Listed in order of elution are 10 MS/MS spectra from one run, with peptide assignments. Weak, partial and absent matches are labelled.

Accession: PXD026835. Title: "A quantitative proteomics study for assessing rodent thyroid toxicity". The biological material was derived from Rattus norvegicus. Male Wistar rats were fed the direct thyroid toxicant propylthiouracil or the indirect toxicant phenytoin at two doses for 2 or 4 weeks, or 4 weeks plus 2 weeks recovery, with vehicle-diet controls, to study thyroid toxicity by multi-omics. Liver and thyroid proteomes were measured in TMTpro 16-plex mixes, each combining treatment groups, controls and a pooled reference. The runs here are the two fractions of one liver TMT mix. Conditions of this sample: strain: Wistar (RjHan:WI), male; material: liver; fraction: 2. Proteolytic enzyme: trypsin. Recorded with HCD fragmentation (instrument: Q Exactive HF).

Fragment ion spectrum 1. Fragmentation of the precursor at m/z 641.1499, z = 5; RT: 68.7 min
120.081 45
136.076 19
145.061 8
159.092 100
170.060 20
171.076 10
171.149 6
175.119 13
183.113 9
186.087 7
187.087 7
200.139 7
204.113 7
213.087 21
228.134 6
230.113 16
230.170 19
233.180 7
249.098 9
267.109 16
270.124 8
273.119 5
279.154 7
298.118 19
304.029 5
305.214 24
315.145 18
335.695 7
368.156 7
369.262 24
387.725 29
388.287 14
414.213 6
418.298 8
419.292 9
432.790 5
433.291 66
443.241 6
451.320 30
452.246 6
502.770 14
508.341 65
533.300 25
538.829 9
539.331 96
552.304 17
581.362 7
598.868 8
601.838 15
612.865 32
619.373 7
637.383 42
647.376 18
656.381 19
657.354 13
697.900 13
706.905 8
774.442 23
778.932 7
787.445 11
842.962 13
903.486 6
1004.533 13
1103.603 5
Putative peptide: (tmtpro)-K(tmtpro)QPDFSTSGQWQVVTEHEGK(tmtpro) selected as M+1
ID confidence: 99%
Runners-up: none in contention
Mods: a TMTpro tag on the N-terminus, a TMTpro tag on K1 and a TMTpro tag on K20 | Species: Rattus norvegicus | Observed mass: 3200.713 Da (M+1 peak) | Order taken from the database: P3-D4, S8-G9, W11-Q12
Ions assigned: immonium F at 120.081 | int SG at 145.061 | immonium W at 159.092 | int GQ at 186.087 | int QV-CO at 200.139 | int PD at 213.087 | int QV at 228.134 | int EH-H2O at 249.098 | int EH at 267.109 | int SGQ at 273.119 | cleaved tag at 305.214 | int QW at 315.145 | int TEH at 368.156 | b1^2 at 369.262 | y4^2 at 387.725 | int WQV at 414.213 | b2^2 at 433.291 | y5-H2O^2 at 443.241 | y1 at 451.320 | y5^2 at 452.246 | y6^2 at 502.770 | y2 at 508.341 | b4^2 at 539.331 | y7^2 at 552.304 | y8^2 at 601.838 | b5^2 at 612.865 | y3-H2O at 619.373 | y3 at 637.383 | b6-H2O^2 at 647.376 | b6^2 at 656.381 | y9-NH3^2 at 657.354 | b7-H2O^2 at 697.900 | b7^2 at 706.905 | y4 at 774.442 | b9^2 at 778.932 | b10^2 at 842.962 | y5 at 903.486 | y6 at 1004.533 | y7 at 1103.603

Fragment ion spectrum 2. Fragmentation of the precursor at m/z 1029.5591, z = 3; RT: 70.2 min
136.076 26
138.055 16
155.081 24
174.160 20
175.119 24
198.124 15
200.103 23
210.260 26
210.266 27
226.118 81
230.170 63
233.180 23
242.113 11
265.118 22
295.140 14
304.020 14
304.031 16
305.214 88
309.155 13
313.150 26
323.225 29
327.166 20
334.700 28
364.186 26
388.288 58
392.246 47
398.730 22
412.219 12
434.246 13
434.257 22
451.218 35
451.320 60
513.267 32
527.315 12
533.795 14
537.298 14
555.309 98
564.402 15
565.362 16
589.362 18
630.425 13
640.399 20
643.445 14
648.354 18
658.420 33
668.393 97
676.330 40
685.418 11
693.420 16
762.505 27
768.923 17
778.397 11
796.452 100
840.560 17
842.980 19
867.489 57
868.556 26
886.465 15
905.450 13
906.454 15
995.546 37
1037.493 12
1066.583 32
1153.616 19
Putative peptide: (tmtpro)-SYLQAQASPGATPQK(tmtpro)PLPQSVM(ox)Y
ID confidence: 80%
Runners-up: none in contention
Observed mass: 3085.655 Da
Ions assigned: immonium Y at 136.076 | int PGA at 226.118 | int SPG at 242.113 | y2-CH4SO at 265.118 | int PQS-H2O at 295.140 | cleaved tag at 305.214 | int TPQ-H2O at 309.155 | int PQS at 313.150 | int TPQ at 327.166 | y3-CH4SO at 364.186 | b1 at 392.246 | int PQSV at 412.219 | y4-CH4SO at 451.218 | a2 at 527.315 | b2-H2O at 537.298 | b2 at 555.309 | a3 at 640.399 | int K(tmtpro)PL at 643.445 | int PQK(tmtpro) at 658.420 | b3 at 668.393 | y6-CH4SO at 676.330 | b4 at 796.452 | b5 at 867.489 | int PQK(tmtpro)PL at 868.556 | y8-CH4SO at 886.465 | b6 at 995.546 | b7 at 1066.583 | b8 at 1153.616

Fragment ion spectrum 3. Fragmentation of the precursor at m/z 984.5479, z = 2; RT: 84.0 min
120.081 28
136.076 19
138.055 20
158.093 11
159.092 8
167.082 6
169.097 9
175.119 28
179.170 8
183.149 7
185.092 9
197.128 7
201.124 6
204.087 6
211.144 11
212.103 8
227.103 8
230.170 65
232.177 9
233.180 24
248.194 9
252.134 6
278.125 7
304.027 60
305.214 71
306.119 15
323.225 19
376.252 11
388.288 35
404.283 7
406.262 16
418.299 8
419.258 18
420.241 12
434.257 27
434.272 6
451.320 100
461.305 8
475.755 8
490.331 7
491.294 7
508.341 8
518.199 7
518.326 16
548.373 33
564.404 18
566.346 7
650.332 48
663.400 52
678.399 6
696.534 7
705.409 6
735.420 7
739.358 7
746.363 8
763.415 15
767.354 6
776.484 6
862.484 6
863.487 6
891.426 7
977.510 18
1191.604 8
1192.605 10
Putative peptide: (tmtpro)-ETDIVDVDIPDK(tmtpro) selected as M+1
ID confidence: 99%
Runners-up: none in contention
Mods: a TMTpro tag on the N-terminus and a TMTpro tag on K12 | Species: Rattus norvegicus | Observed mass: 1967.081 Da (M+1 peak) | Order taken from the database: T2-D3, V7-D8
Ions assigned: cleaved tag at 305.214 | a1 at 406.262 | b1 at 434.257 | y1 at 451.320 | y2 at 566.346 | b3 at 650.332 | y3 at 663.400 | a4 at 735.420 | b4 at 763.415 | y4 at 776.484 | b5 at 862.484 | b5 iso1 at 863.487 | b6 at 977.510 | b8 at 1191.604 | b8 iso1 at 1192.605

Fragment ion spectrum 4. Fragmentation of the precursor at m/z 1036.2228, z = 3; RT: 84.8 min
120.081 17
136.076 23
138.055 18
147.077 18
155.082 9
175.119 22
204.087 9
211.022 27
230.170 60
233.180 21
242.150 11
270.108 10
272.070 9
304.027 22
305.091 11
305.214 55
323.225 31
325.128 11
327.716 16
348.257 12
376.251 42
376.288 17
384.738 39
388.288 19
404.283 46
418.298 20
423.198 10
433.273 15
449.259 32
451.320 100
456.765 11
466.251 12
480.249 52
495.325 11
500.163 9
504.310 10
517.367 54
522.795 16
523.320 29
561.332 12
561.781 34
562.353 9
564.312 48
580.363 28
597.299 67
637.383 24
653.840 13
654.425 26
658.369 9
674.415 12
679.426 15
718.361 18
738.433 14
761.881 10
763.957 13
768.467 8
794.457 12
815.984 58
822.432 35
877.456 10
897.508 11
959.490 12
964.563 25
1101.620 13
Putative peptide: (tmtpro)-AFPSDHYAIESQIQLHGLDVEK(tmtpro) selected as M+1
ID confidence: 99%
Runners-up: none in contention
Mods: a TMTpro tag on the N-terminus and a TMTpro tag on K22 | Species: Rattus norvegicus | Observed mass: 3105.647 Da (M+1 peak) | Order taken from the database: P3-D5, Q12-L15, G17-L18
Ions assigned: immonium F at 120.081 | immonium Y at 136.076 | cleaved tag at 305.214 | a1 at 348.257 | b1 at 376.251 | int HGLD at 423.198 | y1 at 451.320 | b6^2 at 480.249 | a2 at 495.325 | b2 at 523.320 | b7^2 at 561.781 | y2-H2O at 562.353 | y2 at 580.363 | b8^2 at 597.299 | b9^2 at 653.840 | y3 at 679.426 | b10^2 at 718.361 | b11^2 at 761.881 | y4 at 794.457 | b5 at 822.432 | b6 at 959.490 | y6 at 964.563 | y7 at 1101.620

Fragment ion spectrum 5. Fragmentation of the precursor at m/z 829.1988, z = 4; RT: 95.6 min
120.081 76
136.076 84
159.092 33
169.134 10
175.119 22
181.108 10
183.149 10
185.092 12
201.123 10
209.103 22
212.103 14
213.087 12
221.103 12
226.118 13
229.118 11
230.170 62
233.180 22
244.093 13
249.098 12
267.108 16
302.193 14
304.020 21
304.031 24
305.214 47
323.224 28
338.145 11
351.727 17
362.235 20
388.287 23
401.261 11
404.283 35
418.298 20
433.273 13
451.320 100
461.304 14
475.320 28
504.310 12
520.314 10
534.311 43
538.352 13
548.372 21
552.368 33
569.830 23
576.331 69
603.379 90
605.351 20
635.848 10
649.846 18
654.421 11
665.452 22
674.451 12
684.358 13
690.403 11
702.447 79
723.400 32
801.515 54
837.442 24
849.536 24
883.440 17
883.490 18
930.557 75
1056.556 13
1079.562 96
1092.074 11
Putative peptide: (tmtpro)-GLQVVEHAC(cam)SVTSLMLGETM(ox)PSITK(tmtpro) selected as M+1
ID confidence: 55%
Runners-up: (tmtpro)-GLQVVEHAC(cam)SVTSLM(ox)LGETMPSITK(tmtpro) selected as M+1 (35%)
Too few site-determining ions to place the modification firmly.
Species: Rattus norvegicus | Observed mass: 3312.766 Da (M+1 peak)
Ions assigned for the leading candidate: int HA-CO at 181.108 | int PS at 185.092 | int VT at 201.123 | int HA at 209.103 | int VE at 229.118 | int EH-H2O at 249.098 | int EH at 267.108 | cleaved tag at 305.214 | int EHA at 338.145 | b1 at 362.235 | y1 at 451.320 | b2 at 475.320 | b7^2 at 534.311 | y2 at 552.368 | b8^2 at 569.830 | b3 at 603.379 | b9^2 at 649.846 | y3 at 665.452 | a4 at 674.451 | b10-H2O^2 at 684.358 | b4 at 702.447 | b5 at 801.515 | y5 at 849.536 | b6 at 930.557

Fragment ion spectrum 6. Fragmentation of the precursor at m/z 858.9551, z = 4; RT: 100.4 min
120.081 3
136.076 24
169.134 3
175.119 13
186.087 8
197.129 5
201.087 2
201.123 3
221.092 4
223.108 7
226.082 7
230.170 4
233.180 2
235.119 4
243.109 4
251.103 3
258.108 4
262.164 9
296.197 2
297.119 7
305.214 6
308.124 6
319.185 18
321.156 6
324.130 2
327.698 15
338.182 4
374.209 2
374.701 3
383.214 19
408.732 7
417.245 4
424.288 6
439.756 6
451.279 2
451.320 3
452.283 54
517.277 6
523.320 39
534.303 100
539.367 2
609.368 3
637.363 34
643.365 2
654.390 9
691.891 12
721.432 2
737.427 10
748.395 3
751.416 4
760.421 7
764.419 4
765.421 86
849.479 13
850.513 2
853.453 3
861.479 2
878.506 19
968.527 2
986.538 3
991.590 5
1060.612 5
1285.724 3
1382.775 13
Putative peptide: (tmtpro)-FANQILSYGAELDADHPGFK(tmtpro)DPVYR selected as M+1
ID confidence: 99%
Runners-up: none in contention
Mods: a TMTpro tag on the N-terminus and a TMTpro tag on K20 | Species: Rattus norvegicus | Observed mass: 3431.791 Da (M+1 peak) | Order taken from the database: S7-D13, A14-D15, G18-D21, P22-V23
Ions assigned: immonium F at 120.081 | immonium Y at 136.076 | int PV-CO at 169.134 | y1 at 175.119 | int AN at 186.087 | int PV at 197.129 | int AE at 201.087 | int LS at 201.123 | int YG at 221.092 | int SY-CO at 223.108 | int HP at 235.119 | int NQ at 243.109 | int SY at 251.103 | int GAE at 258.108 | cleaved tag at 305.214 | int SYG at 308.124 | y2-NH3 at 321.156 | int ADH at 324.130 | y2 at 338.182 | a1 at 424.288 | b1 at 452.283 | y4-NH3 at 517.277 | b2 at 523.320 | y4 at 534.303 | a3 at 609.368 | b3 at 637.363 | y8^2 at 643.365 | y9^2 at 691.891 | a4 at 737.427 | b4-NH3 at 748.395 | y10-H2O^2 at 751.416 | y10^2 at 760.421 | b4 at 765.421 | int PGFK(tmtpro)D at 849.479 | a5 at 850.513 | y12^2 at 853.453 | b5-NH3 at 861.479 | b5 at 878.506 | b6 at 991.590 | b7-H2O at 1060.612 | y8 at 1285.724 | y9 at 1382.775

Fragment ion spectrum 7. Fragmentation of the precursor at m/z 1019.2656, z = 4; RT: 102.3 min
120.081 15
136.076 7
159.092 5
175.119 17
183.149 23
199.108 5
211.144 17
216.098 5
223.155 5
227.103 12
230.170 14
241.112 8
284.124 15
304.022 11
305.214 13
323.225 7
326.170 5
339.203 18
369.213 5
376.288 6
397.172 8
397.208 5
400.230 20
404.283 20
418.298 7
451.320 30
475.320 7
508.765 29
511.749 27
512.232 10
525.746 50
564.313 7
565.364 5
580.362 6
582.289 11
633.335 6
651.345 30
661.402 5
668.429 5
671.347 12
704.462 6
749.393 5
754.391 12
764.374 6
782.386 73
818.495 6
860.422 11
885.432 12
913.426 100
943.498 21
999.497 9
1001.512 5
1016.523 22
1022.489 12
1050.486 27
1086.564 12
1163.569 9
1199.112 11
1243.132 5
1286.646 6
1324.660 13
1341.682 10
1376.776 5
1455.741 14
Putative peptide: (tmtpro)-VC(cam)SMMHLPLQSSPEGLDAAFVGVPLDTGTSNRPGAR selected as M+2
ID confidence: 85%
Runners-up: none in contention
Mods: a TMTpro tag on the N-terminus and carbamidomethylation on C2 | Species: Rattus norvegicus | Observed mass: 4073.033 Da (M+2 peak) | Order taken from the database: P8-S12, P13-D17, A18-V21, G22-V23, P24-D26, T27-R32, P33-A35
Ions assigned: immonium F at 120.081 | y1 at 175.119 | int LP-CO at 183.149 | int PE-CO at 199.108 | int LP at 211.144 | int QS at 216.098 | int PE at 227.103 | int PEG at 284.124 | cleaved tag at 305.214 | int PLD at 326.170 | int PLQ at 339.203 | a1 at 376.288 | int PEGL at 397.208 | y4 at 400.230 | b1 at 404.283 | y10^2 at 508.765 | int PEGLD at 512.232 | b6^2 at 525.746 | b2 at 564.313 | b7^2 at 582.289 | b3-H2O at 633.335 | b3 at 651.345 | y13^2 at 671.347 | y15^2 at 749.393 | a4 at 754.391 | b4-H2O at 764.374 | b4 at 782.386 | a5 at 885.432 | b5 at 913.426 | y19^2 at 943.498 | y10-NH3 at 999.497 | y10 at 1016.523 | a6 at 1022.489 | b6 at 1050.486 | b7 at 1163.569 | y24^2 at 1199.112 | y13-NH3 at 1324.660 | y13 at 1341.682

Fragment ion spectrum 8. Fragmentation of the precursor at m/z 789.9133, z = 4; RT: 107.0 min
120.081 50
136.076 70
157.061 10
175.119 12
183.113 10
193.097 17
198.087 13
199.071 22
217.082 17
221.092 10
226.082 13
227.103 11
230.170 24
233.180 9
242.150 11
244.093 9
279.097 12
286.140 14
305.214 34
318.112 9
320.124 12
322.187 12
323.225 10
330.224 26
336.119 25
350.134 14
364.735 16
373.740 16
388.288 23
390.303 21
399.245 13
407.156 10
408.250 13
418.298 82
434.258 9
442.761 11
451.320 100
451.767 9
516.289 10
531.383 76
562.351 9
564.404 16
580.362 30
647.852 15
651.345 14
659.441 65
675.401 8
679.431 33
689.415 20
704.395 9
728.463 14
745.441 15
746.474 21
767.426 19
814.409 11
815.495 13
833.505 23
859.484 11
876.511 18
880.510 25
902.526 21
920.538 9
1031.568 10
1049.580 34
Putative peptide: (tmtpro)-ILQSSSEVGYDAMLGDFVNM(ox)VEK(tmtpro)
ID confidence: 65%
Runners-up: (tmtpro)-ILQSSSEVGYDAM(ox)LGDFVNMVEK(tmtpro) (25%)
Too few site-determining ions to place the modification firmly.
Observed mass: 3155.624 Da
Ions assigned for the leading candidate: immonium F at 120.081 | immonium Y at 136.076 | int GY-CO at 193.097 | int SE-H2O at 199.071 | int SE at 217.082 | int GY at 221.092 | int LQ at 242.150 | int YD at 279.097 | int EVG at 286.140 | cleaved tag at 305.214 | int DAM at 318.112 | int GDF at 320.124 | int GYD at 336.119 | int YDA at 350.134 | a1 at 390.303 | int GYDA at 407.156 | b1 at 418.298 | y1 at 451.320 | b2 at 531.383 | y2-H2O at 562.351 | y2 at 580.362 | y8^2 at 651.345 | b3 at 659.441 | y3 at 679.431 | b4-H2O at 728.463 | b4 at 746.474 | b5-H2O at 815.495 | b5 at 833.505 | y5-CH4SO at 876.511 | b6-H2O at 902.526 | b6 at 920.538 | b7-H2O at 1031.568 | b7 at 1049.580

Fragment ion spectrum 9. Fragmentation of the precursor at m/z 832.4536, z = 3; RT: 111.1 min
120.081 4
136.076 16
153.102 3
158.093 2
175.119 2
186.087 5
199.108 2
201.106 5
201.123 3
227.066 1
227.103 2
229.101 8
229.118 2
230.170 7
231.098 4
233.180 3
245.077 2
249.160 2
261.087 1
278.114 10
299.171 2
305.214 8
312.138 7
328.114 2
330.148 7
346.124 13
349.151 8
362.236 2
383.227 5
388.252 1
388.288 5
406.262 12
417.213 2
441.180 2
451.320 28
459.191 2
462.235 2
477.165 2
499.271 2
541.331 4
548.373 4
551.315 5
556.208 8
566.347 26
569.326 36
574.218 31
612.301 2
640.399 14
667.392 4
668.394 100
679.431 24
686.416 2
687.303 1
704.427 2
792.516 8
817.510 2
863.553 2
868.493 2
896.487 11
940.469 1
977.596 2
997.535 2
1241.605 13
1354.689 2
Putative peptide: (tmtpro)-TYVPMTEDIYNAIIDK(tmtpro) selected as M+1
ID confidence: 99%
Runners-up: none in contention
Mods: a TMTpro tag on the N-terminus and a TMTpro tag on K16 | Observed mass: 2494.339 Da (M+1 peak) | Order taken from the database: P4-M5, E7-D8
Ions assigned: immonium Y at 136.076 | int NA-CO at 158.093 | int NA at 186.087 | int PM-CO at 201.106 | int DI-CO at 201.123 | int ED-H2O at 227.066 | int PM at 229.101 | int DI at 229.118 | int TE at 231.098 | int ED at 245.077 | int YN at 278.114 | int NAI at 299.171 | cleaved tag at 305.214 | int PMT-H2O at 312.138 | int TED-H2O at 328.114 | int PMT at 330.148 | int TED at 346.124 | int YNA at 349.151 | y4-NH3^2 at 388.252 | b1 at 406.262 | y1 at 451.320 | int PMTE at 459.191 | int IYNA at 462.235 | int MTED at 477.165 | a2 at 541.331 | b2-H2O at 551.315 | y2 at 566.347 | b2 at 569.326 | int PMTED at 574.218 | a3 at 640.399 | b3 at 668.394 | y3 at 679.431 | int PMTEDI at 687.303 | y4 at 792.516 | y5 at 863.553 | a5 at 868.493 | b5 at 896.487 | y6 at 977.596 | b6 at 997.535 | b8 at 1241.605 | b9 at 1354.689

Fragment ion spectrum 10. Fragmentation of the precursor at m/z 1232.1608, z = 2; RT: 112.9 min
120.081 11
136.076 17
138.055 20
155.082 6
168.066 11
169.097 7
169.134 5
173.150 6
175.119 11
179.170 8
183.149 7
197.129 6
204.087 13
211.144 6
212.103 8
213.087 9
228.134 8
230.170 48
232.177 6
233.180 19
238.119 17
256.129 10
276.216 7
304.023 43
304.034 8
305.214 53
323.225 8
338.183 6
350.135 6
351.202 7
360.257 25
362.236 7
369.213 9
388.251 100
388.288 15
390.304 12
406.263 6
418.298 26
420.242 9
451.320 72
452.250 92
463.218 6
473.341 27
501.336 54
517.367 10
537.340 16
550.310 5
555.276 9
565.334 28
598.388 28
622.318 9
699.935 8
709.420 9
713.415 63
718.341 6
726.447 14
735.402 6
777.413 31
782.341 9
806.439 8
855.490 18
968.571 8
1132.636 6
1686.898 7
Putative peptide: (tmtpro)-M(ox)LPDPGTLGEYIEQFK(tmtpro) selected as M+1
ID confidence: 99%
Runners-up: none in contention
Mods: a TMTpro tag on the N-terminus, oxidation on M1 and a TMTpro tag on K16 | Observed mass: 2462.307 Da (M+1 peak) | Order taken from the database: P3-D4, P5-Y11
Ions assigned: immonium F at 120.081 | immonium Y at 136.076 | int PGT-H2O at 238.119 | int PGT at 256.129 | cleaved tag at 305.214 | int GEY at 350.135 | int PGTL at 369.213 | y1 at 451.320 | b1 at 452.250 | int LGEY at 463.218 | b2-CH4SO at 501.336 | a2 at 537.340 | int PGTLGE at 555.276 | b2 at 565.334 | y2 at 598.388 | y3-NH3 at 709.420 | b4-CH4SO at 713.415 | y3 at 726.447 | b4 at 777.413 | y4 at 855.490 | y5 at 968.571